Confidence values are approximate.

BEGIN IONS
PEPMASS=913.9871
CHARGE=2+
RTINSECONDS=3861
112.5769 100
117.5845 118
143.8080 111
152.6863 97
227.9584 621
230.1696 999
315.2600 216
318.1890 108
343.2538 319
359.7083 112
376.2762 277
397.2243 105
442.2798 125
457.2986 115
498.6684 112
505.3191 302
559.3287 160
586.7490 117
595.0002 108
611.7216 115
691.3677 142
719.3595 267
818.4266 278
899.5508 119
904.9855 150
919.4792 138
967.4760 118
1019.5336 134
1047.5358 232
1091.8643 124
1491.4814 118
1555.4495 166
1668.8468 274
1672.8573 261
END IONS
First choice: [+229.1629]-LSEC[+57.0215]VTQFQEK[+229.1629]
Confidence: very high
Calculated monoisotopic mass: 1825.9650 Da; Intensity explained: 53%; Cleavages seen: 8 of 10; Species: Drosophila melanogaster; Observed mass: 1825.960 Da; Order not shown by the fragments: S2-E3, F8-Q9
Fragment matches:
m/z 230.17: tag ion
m/z 315.26: a1
m/z 343.25: b1
m/z 376.28: y1
m/z 505.32: y2
m/z 559.33: b3
m/z 691.37: a4
m/z 719.36: b4
m/z 818.43: b5
m/z 904.99: prec-H2O²⁺
m/z 919.48: b6
m/z 1019.53: a7
m/z 1047.54: b7

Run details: The material is from Drosophila melanogaster. Peptides were produced with trypsin as the protease. Fragmentation: HCD; instrument: Orbitrap Fusion.